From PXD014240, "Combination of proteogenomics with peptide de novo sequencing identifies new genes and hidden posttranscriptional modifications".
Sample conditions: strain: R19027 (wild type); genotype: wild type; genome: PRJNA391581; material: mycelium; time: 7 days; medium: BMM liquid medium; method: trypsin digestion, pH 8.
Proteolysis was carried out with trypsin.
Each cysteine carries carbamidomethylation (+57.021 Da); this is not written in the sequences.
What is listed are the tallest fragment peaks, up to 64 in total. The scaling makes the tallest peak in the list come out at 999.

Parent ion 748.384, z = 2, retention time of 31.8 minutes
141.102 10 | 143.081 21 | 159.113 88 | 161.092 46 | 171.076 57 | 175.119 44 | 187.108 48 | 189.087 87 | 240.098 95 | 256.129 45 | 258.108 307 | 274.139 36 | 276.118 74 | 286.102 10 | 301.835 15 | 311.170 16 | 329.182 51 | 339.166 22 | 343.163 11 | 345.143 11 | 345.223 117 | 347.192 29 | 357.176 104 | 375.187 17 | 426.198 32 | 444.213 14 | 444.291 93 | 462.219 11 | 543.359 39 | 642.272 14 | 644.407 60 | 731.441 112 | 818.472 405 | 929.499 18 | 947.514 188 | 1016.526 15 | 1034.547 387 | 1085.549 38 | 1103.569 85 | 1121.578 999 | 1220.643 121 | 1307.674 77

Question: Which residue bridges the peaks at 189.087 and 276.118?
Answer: The observed gap, 87.031, agrees with the residue mass of serine (S), 87.032.

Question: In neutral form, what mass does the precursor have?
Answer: 1494.753 Da; that is (m/z − 1.00728) times 2.

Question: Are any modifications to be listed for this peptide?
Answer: Nope.

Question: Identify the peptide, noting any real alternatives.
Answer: TSSVSSESSTVVGLR (0.99)

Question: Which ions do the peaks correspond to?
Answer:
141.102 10 n/a | 143.081 21 n/a | 159.113 88 int. SV-CO | 161.092 46 a2 | 171.076 57 b2-H2O | 175.119 44 y1 | 187.108 48 int. SV | 189.087 87 b2 | 240.098 95 n/a | 256.129 45 int. SSV-H2O | 258.108 307 b3-H2O | 274.139 36 int. SSV | 276.118 74 b3 | 286.102 10 n/a | 301.835 15 n/a | 311.170 16 n/a | 329.182 51 n/a | 339.166 22 n/a | 343.163 11 n/a | 345.143 11 n/a | 345.223 117 y3 | 347.192 29 a4 | 357.176 104 b4-H2O | 375.187 17 b4 | 426.198 32 n/a | 444.213 14 b5-H2O | 444.291 93 y4 | 462.219 11 b5 | 543.359 39 y5 | 642.272 14 n/a | 644.407 60 y6 | 731.441 112 y7 | 818.472 405 y8 | 929.499 18 y9-H2O | 947.514 188 y9 | 1016.526 15 y10-H2O | 1034.547 387 y10 | 1085.549 38 n/a | 1103.569 85 y11-H2O | 1121.578 999 y11 | 1220.643 121 y12 | 1307.674 77 y13